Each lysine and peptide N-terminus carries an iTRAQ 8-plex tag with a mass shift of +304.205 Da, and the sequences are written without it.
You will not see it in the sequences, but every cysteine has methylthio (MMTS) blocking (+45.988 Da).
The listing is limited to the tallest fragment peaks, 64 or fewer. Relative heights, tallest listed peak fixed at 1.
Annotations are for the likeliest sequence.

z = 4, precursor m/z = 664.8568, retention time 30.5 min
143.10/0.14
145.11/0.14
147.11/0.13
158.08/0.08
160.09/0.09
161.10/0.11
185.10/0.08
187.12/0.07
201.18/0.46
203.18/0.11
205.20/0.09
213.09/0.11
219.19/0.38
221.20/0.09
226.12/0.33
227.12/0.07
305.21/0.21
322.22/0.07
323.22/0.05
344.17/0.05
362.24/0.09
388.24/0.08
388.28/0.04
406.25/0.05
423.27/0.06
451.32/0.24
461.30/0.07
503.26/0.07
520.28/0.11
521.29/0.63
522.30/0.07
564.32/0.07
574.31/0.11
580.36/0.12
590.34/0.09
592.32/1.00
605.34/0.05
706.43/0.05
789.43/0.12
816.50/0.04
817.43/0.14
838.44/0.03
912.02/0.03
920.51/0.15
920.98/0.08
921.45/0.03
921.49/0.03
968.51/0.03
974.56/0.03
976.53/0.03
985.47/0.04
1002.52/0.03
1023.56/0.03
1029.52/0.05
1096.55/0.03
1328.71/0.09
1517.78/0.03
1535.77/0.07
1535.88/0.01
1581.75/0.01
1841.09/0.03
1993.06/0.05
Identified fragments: [(451.32, "y1 +K"), (580.36, "y2 +E"), (838.44, "y4 +EE"), (1096.55, "y6 +EE"), (920.51, "y10^2"), (406.25, "b1 +T"), (521.29, "b2 +D"), (592.32, "b3 +A"), (817.43, "b5 +PQ"), (1029.52, "b7 +PD"), (574.31, "b3-H2O"), (1328.71, "p^2"), (305.21, "whole tag")]
Match: TDAPQPDVKEEEEEK [confident, 99%]
Mods: only the fixed ones | Intensity explained: 41% | Species: Homo sapiens | Measured neutral mass: 2655.398 Da | Residues whose order the peaks leave open: P4-Q5, P6-D7, V8-K9

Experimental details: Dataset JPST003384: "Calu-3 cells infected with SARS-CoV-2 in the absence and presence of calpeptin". Sample source (organism): Homo sapiens. The sample: strain: Calu-3; material: cells. Cleavage enzyme: trypsin. Tandem mass spectra were obtained on TripleTOF 5600.